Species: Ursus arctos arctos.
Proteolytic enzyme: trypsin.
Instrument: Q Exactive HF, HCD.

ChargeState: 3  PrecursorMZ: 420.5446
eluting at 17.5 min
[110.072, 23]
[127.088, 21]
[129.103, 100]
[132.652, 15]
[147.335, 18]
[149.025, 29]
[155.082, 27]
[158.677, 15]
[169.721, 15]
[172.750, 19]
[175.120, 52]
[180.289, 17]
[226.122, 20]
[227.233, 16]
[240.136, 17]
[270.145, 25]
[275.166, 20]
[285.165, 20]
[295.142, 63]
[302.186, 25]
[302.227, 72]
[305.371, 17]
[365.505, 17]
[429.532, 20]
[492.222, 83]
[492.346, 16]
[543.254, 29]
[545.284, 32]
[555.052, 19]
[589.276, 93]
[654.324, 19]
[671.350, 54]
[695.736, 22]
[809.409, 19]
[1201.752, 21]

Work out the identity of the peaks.
175.120 -> y1, 285.165 -> b2, 295.142 -> y5(2+), 492.222 -> y4, 543.254 -> b4, 589.276 -> y5, 654.324 -> b5-17, 671.350 -> b5

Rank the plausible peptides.
QREEKPAMDR (99%)

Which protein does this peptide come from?
Extracellular matrix protein 1 (ECM1, A0A452RHI7, Ursus americanus), residues 7 to 16 (other genes whose proteins hold it: 1).

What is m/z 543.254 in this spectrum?
You are looking at b4 at m/z 543.254, which corresponds to the first 4 residues (QREE), charge 1+.

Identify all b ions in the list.
b2, b4 and b5.

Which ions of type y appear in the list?
y1, y4 and y5.